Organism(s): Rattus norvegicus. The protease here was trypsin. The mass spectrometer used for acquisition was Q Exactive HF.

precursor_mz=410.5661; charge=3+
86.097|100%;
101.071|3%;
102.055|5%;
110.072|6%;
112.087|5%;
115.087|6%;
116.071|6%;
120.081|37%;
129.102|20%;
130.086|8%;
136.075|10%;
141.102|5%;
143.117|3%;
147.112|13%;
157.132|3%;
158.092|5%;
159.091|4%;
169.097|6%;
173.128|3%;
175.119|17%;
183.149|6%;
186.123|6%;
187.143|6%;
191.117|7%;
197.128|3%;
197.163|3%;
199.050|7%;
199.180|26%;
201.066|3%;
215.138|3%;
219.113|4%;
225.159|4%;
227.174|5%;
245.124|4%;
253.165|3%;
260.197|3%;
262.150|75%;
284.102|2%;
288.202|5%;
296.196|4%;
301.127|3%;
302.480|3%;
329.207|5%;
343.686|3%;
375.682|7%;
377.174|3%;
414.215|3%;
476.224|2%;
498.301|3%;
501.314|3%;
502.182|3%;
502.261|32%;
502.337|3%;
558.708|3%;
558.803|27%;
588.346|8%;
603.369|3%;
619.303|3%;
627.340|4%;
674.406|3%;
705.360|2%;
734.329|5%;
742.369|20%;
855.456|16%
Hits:
1) LLLRDLEDSR: 0.99
PTMs: none
Elemental formula: C52H92N16O18
Precursor mass error: -0.9 ppm
Share of listed intensity explained: 52%
Bond coverage: 7 of 9
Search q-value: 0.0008
Protein match: NLR family member X1 (Nlrx1, Q5FVQ8)
Taxon: Rattus norvegicus
Measured neutral mass: 1228.676 Da
Stretches of unproven order: L3-R4, L6-E7
Peak identities: imm L/I at 86.097, imm E at 102.055, imm R-NH3 at 112.087, y1-NH3 at 158.092, y1 at 175.119, a2 at 199.180, b2 at 227.174, y2-NH3 at 245.124, y2 at 262.150, y3 at 377.174, int LLRD at 498.301, y8 2+ at 502.261, y9 2+ at 558.803, y5 at 619.303, y6 at 734.329